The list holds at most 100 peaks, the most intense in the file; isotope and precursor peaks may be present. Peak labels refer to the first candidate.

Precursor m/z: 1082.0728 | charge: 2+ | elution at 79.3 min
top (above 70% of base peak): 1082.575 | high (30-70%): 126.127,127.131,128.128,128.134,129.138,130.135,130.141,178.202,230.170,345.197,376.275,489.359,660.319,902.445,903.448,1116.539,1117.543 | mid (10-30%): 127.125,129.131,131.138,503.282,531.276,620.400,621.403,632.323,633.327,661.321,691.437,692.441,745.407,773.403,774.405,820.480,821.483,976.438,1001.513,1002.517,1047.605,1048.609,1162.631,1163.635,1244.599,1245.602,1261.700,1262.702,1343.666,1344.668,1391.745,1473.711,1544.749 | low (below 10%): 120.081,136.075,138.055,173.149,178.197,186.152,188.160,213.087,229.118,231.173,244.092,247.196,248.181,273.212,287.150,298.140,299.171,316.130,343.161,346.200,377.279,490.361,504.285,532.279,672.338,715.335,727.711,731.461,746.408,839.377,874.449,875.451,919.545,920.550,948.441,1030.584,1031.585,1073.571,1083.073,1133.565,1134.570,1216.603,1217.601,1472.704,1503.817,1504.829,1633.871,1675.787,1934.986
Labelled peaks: 376.275 = y1 | 489.359 = y2 | 620.400 = y3 | 691.437 = y4 | 820.480 = y5 | 919.545 = y6 | 1047.605 = y7 | 1162.631 = y8 | 1261.700 = y9 | 1503.817 = y11 | 345.197 = b1 | 531.276 = b2 | 660.319 = b3 | 773.403 = b4 | 902.445 = b5 | 1001.513 = b6 | 1116.539 = b7 | 1244.599 = b8 | 1343.666 = b9 | 1472.704 = b10 | 1030.584 = y7-17 | 503.282 = a2 | 632.323 = a3 | 745.407 = a4 | 874.449 = a5 | 1216.603 = a8 | 229.118 = EV internal | 244.092 = DQ internal | 316.130 = WE internal | 343.161 = VDQ internal | 230.170 = whole tag | 126.127 = reporter ion | 127.125 = reporter ion | 127.131 = reporter ion | 128.128 = reporter ion | 128.134 = reporter ion | 129.131 = reporter ion | 129.138 = reporter ion | 130.135 = reporter ion | 130.141 = reporter ion | 131.138 = reporter ion | 231.173 = whole tag M+1 | 346.200 = b1 M+1 | 377.279 = y1 M+1 | 490.361 = y2 M+1 | 504.285 = a2 M+1 | 532.279 = b2 M+1 | 621.403 = y3 M+1 | 633.327 = a3 M+1 | 661.321 = b3 M+1 | 692.441 = y4 M+1 | 746.408 = a4 M+1 | 774.405 = b4 M+1 | 821.483 = y5 M+1 | 875.451 = a5 M+1 | 903.448 = b5 M+1 | 920.550 = y6 M+1 | 1002.517 = b6 M+1 | 1031.585 = y7-17 M+1 | 1117.543 = b7 M+1 | 1163.635 = y8 M+1 | 1217.601 = a8 M+1 | 1245.602 = b8 M+1 | 1262.702 = y9 M+1 | 1344.668 = b9 M+1
Proposed peptides:
1) (+229.16)-DWEIEVDQVEAMIK(+229.16), probability 99%
Modified residues: a TMT 6/10/11-plex tag on the N-terminus and a TMT 6/10/11-plex tag on K14
Molecular formula: C91[13C]8H157N19[15N]2O30S
Theoretical neutral mass: 2162.1335 Da
From protein: Interferon-inducible GTPase 1 (Iigp1, Q9QZ85)

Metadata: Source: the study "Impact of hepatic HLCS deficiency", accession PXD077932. The sample material stems from Mus musculus. Sample conditions: run type: fraction series; material: liver; genotype: Hlcs floxed; time: 24 h fasted; tmt mix: eGFP-injected control and iCre-injected Hlcs liver knockout; fraction: 14. Protease: trypsin. Instrument: Orbitrap Fusion Lumos; fragmentation: HCD.